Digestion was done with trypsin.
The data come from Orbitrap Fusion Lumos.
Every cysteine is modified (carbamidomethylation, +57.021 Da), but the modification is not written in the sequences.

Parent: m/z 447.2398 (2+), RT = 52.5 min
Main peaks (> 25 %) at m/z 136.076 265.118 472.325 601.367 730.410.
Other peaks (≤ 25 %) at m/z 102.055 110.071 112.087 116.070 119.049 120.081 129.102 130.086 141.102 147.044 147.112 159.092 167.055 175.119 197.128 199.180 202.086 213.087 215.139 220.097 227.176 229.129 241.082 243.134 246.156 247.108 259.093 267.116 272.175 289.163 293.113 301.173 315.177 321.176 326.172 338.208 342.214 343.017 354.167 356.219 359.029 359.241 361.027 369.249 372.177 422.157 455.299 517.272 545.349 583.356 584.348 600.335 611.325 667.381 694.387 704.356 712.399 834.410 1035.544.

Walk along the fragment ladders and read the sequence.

In neutral form, the 2+ precursor at m/z 447.2398 has a mass of 892.465 Da.

Here is the y series, read from the C-terminus and starting from water plus a proton (19.018):
y1 175.119: +156.101 = R
y2 246.156: +71.037 = A
y3 359.241: +113.085 = L/I
y4 472.325: +113.084 = L/I
y5 601.367: +129.042 = E
y6 730.410: +129.043 = E
Last y ion to MH+: 163.06 = Y

b ladder from the N-terminus, baseline proton = 1.007:
b2 293.113: +292.106 = possibly E + Y
b3 422.157: +129.044 = E

The sequence assigned to this spectrum is YEELLAR, and its computed mass is 892.465 Da. Telling L from I takes more than these masses.

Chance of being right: 0.99
What each peak is:
y1: 175.119
y2: 246.156
y3: 359.241
y4: 472.325
y5: 601.367
y6: 730.410
b2: 293.113
b3: 422.157
y2-NH3: 229.129
y3-NH3: 342.214
y4-NH3: 455.299
y5-H2O: 583.356
y6-H2O: 712.399
a2: 265.118
int. LL-CO: 199.180
int. EL-CO: 215.139
int. LL: 227.176
int. EE-H2O: 241.082
int. EL: 243.134
int. EE: 259.093
int. ELL-H2O: 338.208
int. EEL-H2O: 354.167
int. ELL: 356.219
int. EEL: 372.177
immonium E: 102.055
immonium R-NH3: 112.087
immonium Y: 136.076